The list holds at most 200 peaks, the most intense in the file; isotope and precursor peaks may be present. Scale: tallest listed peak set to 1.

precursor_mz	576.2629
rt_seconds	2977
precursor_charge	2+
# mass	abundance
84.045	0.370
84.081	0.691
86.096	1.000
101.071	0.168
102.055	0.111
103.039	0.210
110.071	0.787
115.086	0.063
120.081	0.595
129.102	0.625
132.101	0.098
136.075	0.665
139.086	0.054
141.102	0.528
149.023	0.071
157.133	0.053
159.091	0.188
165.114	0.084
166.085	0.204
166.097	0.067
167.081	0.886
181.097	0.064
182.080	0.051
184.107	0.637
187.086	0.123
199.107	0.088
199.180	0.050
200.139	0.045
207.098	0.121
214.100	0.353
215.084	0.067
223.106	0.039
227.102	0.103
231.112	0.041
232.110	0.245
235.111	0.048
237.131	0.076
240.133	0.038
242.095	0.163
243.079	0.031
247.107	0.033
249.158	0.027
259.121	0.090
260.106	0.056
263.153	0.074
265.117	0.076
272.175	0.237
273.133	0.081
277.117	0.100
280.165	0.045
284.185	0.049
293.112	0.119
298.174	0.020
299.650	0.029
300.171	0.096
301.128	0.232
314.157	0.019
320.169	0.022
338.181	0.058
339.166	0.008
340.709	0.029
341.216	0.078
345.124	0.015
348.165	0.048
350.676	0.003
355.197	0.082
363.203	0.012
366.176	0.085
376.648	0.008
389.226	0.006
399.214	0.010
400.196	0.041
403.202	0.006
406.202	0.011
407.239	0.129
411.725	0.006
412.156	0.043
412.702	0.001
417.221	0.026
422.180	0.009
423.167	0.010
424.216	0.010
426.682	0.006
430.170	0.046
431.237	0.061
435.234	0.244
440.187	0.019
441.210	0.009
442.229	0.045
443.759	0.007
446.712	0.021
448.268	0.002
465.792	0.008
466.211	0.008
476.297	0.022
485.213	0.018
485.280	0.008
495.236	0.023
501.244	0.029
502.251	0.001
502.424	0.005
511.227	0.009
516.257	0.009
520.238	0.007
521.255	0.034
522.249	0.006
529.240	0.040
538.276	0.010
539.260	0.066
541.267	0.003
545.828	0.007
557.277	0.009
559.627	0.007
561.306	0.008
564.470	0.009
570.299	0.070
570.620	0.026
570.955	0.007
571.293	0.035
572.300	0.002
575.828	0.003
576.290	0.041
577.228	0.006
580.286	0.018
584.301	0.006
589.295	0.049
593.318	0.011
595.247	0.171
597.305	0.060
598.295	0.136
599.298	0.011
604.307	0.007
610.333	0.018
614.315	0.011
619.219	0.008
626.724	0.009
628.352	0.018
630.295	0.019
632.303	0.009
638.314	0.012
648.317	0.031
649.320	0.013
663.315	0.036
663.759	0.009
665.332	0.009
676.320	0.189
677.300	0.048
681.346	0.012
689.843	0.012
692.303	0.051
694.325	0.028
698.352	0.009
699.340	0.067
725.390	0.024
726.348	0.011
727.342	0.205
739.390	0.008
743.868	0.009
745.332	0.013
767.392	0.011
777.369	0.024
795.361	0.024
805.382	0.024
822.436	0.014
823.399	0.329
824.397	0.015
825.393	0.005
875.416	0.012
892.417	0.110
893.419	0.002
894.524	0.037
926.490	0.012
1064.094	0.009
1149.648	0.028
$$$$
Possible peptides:
1. QMPTVHYEF [good, 95%]
Modifications: none; Formula: C53H74N12O15S; Theoretical neutral mass: 1150.5117 Da; Bond coverage: 5 of 8; Protein: Actin-like protein 6A (ACTL6A, O96019); Residues: 281-289; Organism: Homo sapiens; Precursor neutral mass: 1150.511 Da
Peak annotations: immonium E-H2O 84.045; a(1) 101.071; immonium E 102.055; immonium H 110.071; immonium F 120.081; immonium Y 136.075; y(1) 166.085; a(2) 232.110; b(2)-H2O 242.095; b(2)-NH3 243.079; b(2) 260.106; y(2)-H2O 277.117; int(PTV-H2O) 280.165; int(PTV) 298.174; int(TVH-H2O) 320.169; int(TVH) 338.181; int(VHY) 400.196; int(HYE-H2O) 412.156; int(HYE) 430.170; int(PTVH) 435.234; y(7)^2 446.712; b(8)-NH3^2 485.213; int(TVHY) 501.244; int(TVHY) M+1 502.251; int(VHYE) 529.240; b(5)-H2O 539.260; b(5) 557.277; y(4) 595.247; int(PTVHY) 598.295; int(PTVHY) M+1 599.298; b(6)-H2O 676.320; b(6)-NH3 677.300; b(6) 694.325; int(PTVHYE) 727.342; y(6) 795.361; y(7) 892.417; y(7) M+1 893.419

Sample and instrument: Species: Homo sapiens. These are peptides measured without any protease digest. For these measurements the instrument was Q Exactive.